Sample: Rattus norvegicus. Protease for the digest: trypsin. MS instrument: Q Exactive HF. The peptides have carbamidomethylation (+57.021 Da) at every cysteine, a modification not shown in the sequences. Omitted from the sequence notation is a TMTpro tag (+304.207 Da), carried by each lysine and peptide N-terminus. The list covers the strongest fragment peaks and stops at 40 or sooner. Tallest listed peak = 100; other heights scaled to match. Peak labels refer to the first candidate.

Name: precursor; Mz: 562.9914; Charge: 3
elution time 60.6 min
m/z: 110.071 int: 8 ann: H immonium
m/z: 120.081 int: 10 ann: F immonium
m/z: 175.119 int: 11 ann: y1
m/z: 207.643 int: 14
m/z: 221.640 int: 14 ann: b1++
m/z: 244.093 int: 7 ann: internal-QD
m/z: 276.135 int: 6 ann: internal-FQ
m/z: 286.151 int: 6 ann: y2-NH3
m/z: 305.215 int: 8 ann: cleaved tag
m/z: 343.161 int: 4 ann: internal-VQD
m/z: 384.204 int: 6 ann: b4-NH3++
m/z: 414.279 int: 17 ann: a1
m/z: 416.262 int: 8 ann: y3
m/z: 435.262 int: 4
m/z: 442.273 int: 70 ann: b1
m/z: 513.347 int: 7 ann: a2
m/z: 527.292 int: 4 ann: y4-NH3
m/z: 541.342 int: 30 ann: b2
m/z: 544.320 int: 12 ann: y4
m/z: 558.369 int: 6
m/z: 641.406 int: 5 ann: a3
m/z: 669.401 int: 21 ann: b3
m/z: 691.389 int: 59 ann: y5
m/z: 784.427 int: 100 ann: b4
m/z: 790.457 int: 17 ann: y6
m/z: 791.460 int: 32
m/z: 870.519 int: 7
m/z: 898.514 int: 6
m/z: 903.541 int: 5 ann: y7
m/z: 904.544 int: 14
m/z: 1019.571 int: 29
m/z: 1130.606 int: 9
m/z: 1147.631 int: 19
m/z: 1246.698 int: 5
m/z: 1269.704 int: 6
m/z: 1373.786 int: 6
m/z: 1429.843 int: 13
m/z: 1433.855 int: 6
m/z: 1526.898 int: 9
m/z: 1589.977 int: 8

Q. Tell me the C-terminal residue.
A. Arginine (R).

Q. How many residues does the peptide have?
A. 11 residues in total.

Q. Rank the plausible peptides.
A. HVQDIVFQLQR
Chance of being right: 0.99
Close rivals: none in contention

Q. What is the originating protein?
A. PRKCA-binding protein (Pick1, Q9EP80), residues 326 to 336.

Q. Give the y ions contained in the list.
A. y1, y3, y4, y5, y6 and y7.